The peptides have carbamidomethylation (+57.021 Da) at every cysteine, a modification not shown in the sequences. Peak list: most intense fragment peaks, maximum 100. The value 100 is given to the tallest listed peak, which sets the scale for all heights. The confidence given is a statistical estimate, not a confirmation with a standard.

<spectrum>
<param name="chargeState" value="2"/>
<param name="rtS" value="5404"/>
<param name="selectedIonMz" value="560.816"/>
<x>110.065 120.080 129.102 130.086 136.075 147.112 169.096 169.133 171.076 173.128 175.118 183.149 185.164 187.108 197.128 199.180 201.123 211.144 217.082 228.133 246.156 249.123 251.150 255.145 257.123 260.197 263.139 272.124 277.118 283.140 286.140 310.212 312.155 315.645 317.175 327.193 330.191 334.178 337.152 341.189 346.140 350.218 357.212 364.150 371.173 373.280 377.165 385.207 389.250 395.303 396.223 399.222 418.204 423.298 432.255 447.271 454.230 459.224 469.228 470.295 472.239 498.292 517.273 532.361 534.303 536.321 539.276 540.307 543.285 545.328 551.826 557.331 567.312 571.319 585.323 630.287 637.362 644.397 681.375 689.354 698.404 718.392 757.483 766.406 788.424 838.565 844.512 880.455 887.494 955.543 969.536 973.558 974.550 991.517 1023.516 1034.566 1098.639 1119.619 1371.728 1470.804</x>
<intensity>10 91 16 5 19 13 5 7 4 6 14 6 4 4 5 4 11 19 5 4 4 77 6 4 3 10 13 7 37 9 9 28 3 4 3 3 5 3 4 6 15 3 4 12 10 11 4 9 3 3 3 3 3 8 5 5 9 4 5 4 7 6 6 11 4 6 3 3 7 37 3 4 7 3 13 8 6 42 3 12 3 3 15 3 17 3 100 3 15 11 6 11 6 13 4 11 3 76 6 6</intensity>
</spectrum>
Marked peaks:
mz,ion
147.112,y1 +K
260.197,y2 +I
373.280,y3 +L
545.328,y5 +GD
644.397,y6 +V
757.483,y7 +L
844.512,y8 +S
973.558,y9 +E
277.118,b2 +FE
364.150,b3 +S
129.102,y1-H2O
130.086,y1-NH3
470.295,y4-H2O
955.543,y9-H2O
346.140,b3-H2O
459.224,b4-H2O
249.123,a2
173.128,internal SL-CO
201.123,internal SL
217.082,internal ES
272.124,internal VGD
286.140,internal GDL
357.212,internal SLVG
385.207,internal LVGD
399.222,internal GDLI
120.080,imm. F
Match: FESLVGDLIK
Reliability: firm
Other contenders: none close
Theoretical neutral mass: 1119.6176 Da | Cleavages seen: 8 of 9 | Measured neutral mass: 1119.617 Da

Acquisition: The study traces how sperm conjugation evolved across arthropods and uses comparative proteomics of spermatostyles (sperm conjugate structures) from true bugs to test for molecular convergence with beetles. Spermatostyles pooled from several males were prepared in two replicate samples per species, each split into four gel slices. Conditions of this sample: organism: Cuerna striata; material: spermatostyles (pooled from several males); extract: SDS-PAGE gel slice, in-gel tryptic digest; fraction: gel slice 2. Digestion was done with trypsin. The data come from Orbitrap Fusion Lumos.